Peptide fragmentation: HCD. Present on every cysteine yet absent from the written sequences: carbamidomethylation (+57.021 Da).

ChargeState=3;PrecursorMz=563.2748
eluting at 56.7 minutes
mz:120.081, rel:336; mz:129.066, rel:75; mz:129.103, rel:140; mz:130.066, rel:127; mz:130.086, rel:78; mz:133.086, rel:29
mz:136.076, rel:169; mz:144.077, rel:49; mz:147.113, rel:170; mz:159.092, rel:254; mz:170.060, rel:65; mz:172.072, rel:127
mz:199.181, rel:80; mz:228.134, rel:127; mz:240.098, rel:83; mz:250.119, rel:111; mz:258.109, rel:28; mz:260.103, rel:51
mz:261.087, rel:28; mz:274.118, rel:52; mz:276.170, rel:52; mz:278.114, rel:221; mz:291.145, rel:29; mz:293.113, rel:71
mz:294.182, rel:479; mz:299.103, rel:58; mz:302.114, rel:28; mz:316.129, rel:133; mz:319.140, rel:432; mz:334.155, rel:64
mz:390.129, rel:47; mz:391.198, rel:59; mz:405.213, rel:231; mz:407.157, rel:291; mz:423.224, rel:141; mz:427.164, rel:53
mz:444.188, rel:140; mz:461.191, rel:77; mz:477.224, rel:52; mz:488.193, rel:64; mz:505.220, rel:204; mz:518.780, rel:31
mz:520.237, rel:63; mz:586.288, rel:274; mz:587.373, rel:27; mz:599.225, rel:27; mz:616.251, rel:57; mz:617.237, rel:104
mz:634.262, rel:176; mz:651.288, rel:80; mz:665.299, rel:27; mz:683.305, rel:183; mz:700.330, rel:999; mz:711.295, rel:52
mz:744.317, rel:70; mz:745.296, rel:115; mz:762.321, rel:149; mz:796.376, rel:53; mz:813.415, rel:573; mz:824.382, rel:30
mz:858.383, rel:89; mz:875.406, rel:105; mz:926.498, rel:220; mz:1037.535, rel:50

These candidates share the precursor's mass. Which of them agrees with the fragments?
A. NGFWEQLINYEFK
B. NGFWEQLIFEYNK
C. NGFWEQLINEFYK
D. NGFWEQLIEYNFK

NGFWEQLINYEFK, candidate A. Matches (b and y ions) = 13 for A, 10 for B, 11 for C and 11 for D.

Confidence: 0.99
Annotated peaks:
- imm. F, 120.081
- y1-H2O, 129.103
- y1-NH3, 130.086
- imm. Y, 136.076
- a2, 144.077
- y1, 147.113
- imm. W, 159.092
- b2, 172.072
- internal IN, 228.134
- internal EQ-H2O, 240.098
- internal NY-CO, 250.119
- internal EQ, 258.109
- y2-H2O, 276.170
- internal NY, 278.114
- a3, 291.145
- internal YE, 293.113
- y2, 294.182
- b3-NH3, 302.114
- internal WE, 316.129
- b3, 319.140
- internal FW, 334.155
- internal INY, 391.198
- y3-H2O, 405.213
- internal NYE, 407.157
- y3, 423.224
- internal WEQ, 444.188
- a4, 477.224
- b4-NH3, 488.193
- b4, 505.220
- y8-H2O^2, 518.780
- internal INYE, 520.237
- y4, 586.288
- b5-H2O, 616.251
- b5-NH3, 617.237
- b5, 634.262
- y5-NH3, 683.305
- y5, 700.330
- b6-H2O, 744.317
- b6-NH3, 745.296
- b6, 762.321
- y6, 813.415
- b7-NH3, 858.383
- b7, 875.406
- y7, 926.498
- y8-NH3, 1037.535